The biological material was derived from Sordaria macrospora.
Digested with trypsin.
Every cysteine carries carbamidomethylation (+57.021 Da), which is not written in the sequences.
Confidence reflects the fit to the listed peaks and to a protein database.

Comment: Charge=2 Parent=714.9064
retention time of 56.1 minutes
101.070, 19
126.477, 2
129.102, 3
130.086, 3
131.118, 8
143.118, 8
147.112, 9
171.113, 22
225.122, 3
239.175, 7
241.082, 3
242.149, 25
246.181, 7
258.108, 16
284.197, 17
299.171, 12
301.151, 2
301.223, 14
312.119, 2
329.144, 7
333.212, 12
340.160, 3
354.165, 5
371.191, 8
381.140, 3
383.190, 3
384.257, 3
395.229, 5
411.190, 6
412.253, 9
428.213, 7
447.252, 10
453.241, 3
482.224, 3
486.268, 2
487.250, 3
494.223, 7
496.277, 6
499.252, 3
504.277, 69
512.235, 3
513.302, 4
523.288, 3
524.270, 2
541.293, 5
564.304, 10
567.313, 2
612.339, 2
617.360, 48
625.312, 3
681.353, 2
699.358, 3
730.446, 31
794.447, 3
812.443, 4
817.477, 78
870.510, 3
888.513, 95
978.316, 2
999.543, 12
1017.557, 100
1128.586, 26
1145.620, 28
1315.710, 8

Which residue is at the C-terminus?
K = lysine.

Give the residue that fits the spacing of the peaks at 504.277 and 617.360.
The residue matching the gap of 113.083 is leucine or isoleucine (L/I), residue mass 113.084.

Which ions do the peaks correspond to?
147.112 y_1; 246.181 y_2; 333.212 y_3; 447.252 y_4; 504.277 y_5; 617.360 y_6; 730.446 y_7; 817.477 y_8; 888.513 y_9; 1017.557 y_10; 1145.620 y_11; 1315.710 y_13; 171.113 b_2; 284.197 b_3; 412.253 b_4; 541.293 b_5; 612.339 b_6; 699.358 b_7; 812.443 b_8; 129.102 y_1-H2O; 130.086 y_1-NH3; 486.268 y_5-H2O; 487.250 y_5-NH3; 870.510 y_9-H2O; 999.543 y_10-H2O; 1128.586 y_11-NH3; 564.304 y_11-H2O++; 395.229 b_4-NH3; 523.288 b_5-H2O; 524.270 b_5-NH3; 681.353 b_7-H2O; 794.447 b_8-H2O; 143.118 a_2; 384.257 a_4; 513.302 a_5; 242.149 int LQ; 258.108 int QE; 299.171 int GLQ; 301.151 int NSV; 329.144 int QEA; 371.191 int LQE; 428.213 int GLQE; 101.070 imm. Q

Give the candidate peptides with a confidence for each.
LGLQEASLIGNSVK
How sure: very strong, 99%
Competing matches: none

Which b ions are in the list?
b2, b3, b4, b5, b6, b7 and b8.